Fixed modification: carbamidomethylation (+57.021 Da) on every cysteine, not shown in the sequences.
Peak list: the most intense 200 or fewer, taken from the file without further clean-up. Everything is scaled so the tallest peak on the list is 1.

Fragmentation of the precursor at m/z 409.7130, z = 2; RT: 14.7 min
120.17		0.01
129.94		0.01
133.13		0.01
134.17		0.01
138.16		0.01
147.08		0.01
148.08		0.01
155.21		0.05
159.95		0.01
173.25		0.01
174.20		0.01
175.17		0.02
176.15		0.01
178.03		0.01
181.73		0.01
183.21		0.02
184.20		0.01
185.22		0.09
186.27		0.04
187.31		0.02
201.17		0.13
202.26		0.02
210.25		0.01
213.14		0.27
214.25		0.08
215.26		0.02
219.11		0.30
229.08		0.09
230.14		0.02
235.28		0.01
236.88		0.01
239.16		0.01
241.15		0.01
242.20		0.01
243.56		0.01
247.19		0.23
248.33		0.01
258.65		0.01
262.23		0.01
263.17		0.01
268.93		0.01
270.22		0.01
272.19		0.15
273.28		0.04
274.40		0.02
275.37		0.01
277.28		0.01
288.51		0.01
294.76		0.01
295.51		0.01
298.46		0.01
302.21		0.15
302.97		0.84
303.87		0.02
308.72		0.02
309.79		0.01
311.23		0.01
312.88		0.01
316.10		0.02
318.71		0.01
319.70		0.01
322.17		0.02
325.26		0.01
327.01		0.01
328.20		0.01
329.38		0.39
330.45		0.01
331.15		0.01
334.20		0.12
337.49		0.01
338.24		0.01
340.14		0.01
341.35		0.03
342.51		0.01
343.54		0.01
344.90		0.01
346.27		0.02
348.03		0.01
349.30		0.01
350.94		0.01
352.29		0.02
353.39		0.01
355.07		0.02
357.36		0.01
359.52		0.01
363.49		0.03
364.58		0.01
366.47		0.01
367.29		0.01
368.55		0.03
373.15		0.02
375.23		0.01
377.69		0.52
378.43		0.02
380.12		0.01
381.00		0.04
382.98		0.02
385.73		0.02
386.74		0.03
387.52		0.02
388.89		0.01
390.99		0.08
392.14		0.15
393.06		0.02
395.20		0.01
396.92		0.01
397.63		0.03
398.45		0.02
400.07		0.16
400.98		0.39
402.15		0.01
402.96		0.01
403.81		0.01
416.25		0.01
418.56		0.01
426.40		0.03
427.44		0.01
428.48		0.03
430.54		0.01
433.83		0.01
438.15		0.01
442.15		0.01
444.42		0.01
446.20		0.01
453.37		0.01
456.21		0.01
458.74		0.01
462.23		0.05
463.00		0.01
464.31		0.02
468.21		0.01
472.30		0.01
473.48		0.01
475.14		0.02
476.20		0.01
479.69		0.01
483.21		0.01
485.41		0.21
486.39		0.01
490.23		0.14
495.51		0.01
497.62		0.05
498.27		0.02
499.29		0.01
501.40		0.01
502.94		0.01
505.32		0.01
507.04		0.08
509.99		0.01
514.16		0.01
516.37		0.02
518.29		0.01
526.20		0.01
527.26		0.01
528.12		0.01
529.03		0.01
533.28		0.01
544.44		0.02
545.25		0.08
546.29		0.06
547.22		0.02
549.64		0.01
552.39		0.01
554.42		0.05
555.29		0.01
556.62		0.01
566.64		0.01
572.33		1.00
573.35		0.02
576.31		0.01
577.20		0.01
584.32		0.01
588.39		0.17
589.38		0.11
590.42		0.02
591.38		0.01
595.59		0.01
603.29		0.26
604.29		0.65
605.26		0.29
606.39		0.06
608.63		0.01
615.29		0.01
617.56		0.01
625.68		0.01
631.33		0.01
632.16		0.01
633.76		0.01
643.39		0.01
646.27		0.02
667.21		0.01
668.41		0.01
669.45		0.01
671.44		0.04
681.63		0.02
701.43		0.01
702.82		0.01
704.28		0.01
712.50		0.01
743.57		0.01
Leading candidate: M(ox)VSGVGPR
Confidence in the match: 0.99
Elemental formula: C33H59N11O11S
Monoisotopic mass: 817.4116 Da
Error: -0.2 ppm
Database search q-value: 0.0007
Measured neutral mass: 817.411 Da
Explained peaks:
- y2 +PR, 272.19
- y3 +G, 329.38
- y5 +GV, 485.41
- y6 +S, 572.33
- y7 +V, 671.44
- b2 +M(ox)V, 247.19
- b3 +S, 334.20
- b5 +GV, 490.23
- y6-H2O, 554.42
- b2-H2O, 229.08
- a2, 219.11
- a5, 462.23
- p-H2O++, 400.98
- y5 isotope, 486.39
- y6-H2O isotope, 555.29
- y6 isotope, 573.35

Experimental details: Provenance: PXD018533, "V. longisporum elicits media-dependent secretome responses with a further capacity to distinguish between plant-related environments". Origin (species): Verticillium longisporum. Conditions of this sample: strain: Vl43; material: culture supernatant (exoproteome); medium: simulated xylem medium; time: 4 days in test medium after 4 days pre-culture. The protease used was trypsin. Instrument: LTQ Orbitrap Velos (fragmentation by CID). The fragment scans are low resolution (about ±0.5 m/z).